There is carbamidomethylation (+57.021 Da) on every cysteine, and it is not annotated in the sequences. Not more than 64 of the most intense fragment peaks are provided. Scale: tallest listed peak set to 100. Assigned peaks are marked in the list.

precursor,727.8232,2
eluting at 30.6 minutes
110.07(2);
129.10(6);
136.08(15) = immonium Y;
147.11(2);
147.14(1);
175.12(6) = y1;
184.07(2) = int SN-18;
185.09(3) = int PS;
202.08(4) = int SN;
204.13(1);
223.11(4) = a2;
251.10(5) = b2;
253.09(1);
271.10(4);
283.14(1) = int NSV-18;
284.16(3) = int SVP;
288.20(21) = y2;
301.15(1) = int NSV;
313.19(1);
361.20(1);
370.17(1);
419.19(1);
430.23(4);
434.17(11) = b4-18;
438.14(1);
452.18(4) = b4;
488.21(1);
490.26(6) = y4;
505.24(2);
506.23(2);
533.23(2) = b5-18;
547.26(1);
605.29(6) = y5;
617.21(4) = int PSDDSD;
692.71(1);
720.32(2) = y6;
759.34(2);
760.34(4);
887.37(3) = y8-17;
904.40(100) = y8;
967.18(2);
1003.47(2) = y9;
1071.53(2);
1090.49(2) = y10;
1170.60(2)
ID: YSNSVPSDDSDIR (99%)
Monoisotopic mass: 1453.6321 Da
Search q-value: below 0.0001
Species: Schistosoma mansoni
Observed mass: 1453.632 Da

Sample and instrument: Sampled organism(s): Schistosoma mansoni. Experimental condition: material: esophageal fragment; time: adult, 45 days after mouse infection. The sample was digested using trypsin.